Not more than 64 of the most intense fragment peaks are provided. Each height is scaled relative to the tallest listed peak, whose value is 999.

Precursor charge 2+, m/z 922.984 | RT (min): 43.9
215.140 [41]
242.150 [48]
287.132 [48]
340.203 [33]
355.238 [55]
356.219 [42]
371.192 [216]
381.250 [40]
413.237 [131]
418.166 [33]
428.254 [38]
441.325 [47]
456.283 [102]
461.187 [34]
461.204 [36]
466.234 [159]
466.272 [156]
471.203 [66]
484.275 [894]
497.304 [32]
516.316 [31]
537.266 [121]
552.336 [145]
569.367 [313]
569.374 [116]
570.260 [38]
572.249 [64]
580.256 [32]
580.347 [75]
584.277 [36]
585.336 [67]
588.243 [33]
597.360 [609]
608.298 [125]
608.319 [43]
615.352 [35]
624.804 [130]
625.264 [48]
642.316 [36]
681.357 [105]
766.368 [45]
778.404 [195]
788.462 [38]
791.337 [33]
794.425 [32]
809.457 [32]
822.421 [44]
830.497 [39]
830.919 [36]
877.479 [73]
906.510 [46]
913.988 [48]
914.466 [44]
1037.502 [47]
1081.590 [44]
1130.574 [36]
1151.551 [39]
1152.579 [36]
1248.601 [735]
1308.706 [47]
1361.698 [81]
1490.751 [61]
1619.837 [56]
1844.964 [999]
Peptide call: IAGLELPNC[Carbamidomethyl]VGLAAGFDK - 50% / LAGLELPNC[Carbamidomethyl]VGLAAGFDK - 50%
I/L variants: identical fragment masses.
Peak identities for the leading candidate:
- 242.15: b3
- 355.24: b4
- 356.22: LEL internal
- 371.19: AGLE internal
- 413.24: GLEL internal
- 456.28: a5
- 466.23: y4
- 466.27: b5-H2O
- 471.20: PNC[Carbamidomethyl]V internal
- 484.28: b5
- 537.27: y5
- 569.37: a6
- 597.36: b6
- 608.30: y6
- 624.80: y12^2+
- 681.36: y13^2+
- 778.40: y8
- 822.42: y16-NH3^2+
- 830.92: y16^2+
- 877.48: y9
- 913.99: prec-H2O^2+
- 914.47: prec-NH3^2+
- 1037.50: y10
- 1151.55: y11
- 1248.60: y12
- 1308.71: b13
- 1361.70: y13
- 1490.75: y14
- 1844.96: prec

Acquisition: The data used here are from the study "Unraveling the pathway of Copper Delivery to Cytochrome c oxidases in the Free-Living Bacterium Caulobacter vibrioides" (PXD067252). Source species: Caulobacter vibrioides NA1000. The sample: strain: NA1000; material: whole cells. enzyme=trypsin. Recorded on timsTOF Pro.